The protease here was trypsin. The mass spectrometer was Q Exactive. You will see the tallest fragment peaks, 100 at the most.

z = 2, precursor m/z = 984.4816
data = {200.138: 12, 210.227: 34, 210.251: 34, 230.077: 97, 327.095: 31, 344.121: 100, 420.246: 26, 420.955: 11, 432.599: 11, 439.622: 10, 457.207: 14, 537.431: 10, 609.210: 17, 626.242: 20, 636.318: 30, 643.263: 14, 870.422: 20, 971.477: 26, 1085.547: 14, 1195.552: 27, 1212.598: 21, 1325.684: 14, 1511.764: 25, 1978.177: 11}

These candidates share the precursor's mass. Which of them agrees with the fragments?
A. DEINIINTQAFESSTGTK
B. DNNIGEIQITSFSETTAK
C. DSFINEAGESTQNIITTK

Choice B, DNNIGEIQITSFSETTAK. Matches among the b and y ions: 0 for A, 11 for B and 0 for C.

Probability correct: 0.99
Assignments: {"y2-H2O": 200.14, "b2": 230.08, "b3-NH3": 327.10, "b3": 344.12, "y4": 420.25, "b4": 457.21, "b6-NH3": 626.24, "y6": 636.32, "b6": 643.26, "y8": 870.42, "y9": 971.48, "y11": 1212.60, "y12": 1325.68, "y14": 1511.76}